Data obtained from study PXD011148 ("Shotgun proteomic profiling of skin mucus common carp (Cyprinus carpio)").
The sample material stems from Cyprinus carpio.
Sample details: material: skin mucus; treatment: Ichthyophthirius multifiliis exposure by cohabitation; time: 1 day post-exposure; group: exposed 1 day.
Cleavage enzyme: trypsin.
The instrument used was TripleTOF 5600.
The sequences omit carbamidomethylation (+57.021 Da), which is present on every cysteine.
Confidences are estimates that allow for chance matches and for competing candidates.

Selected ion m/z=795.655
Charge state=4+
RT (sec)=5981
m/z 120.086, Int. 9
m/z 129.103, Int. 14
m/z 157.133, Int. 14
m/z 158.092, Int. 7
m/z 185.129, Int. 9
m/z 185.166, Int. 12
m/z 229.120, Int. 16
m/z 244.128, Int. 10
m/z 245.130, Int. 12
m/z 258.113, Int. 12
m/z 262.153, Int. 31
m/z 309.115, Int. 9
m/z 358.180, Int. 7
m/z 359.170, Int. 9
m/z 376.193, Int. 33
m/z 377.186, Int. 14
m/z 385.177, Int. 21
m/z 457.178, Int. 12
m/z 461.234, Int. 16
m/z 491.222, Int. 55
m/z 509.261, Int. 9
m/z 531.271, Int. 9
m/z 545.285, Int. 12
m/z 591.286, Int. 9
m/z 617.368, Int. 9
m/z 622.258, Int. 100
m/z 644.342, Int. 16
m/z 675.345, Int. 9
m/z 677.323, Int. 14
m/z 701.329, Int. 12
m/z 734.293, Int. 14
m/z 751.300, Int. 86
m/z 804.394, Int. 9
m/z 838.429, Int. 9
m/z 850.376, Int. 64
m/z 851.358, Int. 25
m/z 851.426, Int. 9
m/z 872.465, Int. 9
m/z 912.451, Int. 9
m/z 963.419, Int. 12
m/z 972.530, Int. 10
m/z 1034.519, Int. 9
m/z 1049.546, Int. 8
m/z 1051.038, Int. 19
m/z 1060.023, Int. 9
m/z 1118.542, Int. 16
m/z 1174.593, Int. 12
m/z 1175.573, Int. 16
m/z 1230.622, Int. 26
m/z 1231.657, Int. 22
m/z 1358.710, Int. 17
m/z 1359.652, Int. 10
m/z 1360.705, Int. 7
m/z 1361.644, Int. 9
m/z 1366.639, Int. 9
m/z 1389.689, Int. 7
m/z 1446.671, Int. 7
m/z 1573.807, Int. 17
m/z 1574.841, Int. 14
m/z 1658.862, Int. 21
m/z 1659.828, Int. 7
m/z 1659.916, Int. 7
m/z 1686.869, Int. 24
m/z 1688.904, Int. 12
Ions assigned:
157.133 a2
158.092 y1-NH3
185.129 b2
229.120 int(VE)
244.128 int(KD)
262.153 y2
358.180 y3-H2O
359.170 y3-NH3
376.193 y3
461.234 b4
491.222 y4
622.258 y5
751.300 y6
850.376 y7
1051.038 b18-NH3²⁺
1174.593 y20²⁺
1230.622 b10
1358.710 b11
1573.807 b13
1686.869 b14
Leading candidate: AIFEEELRELQSQIKDTSVIVEMDNSR [99%]
Formula: C135H223N37O49S; Explained intensity: 53%; Backbone bonds with an ion: 13 of 26; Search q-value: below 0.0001; Measured neutral mass: 3178.591 Da; Residues whose order the peaks leave open: A1-I2, F3-E4, E5-L7, R8-L10, S12-Q13, K15-I20, S26-R27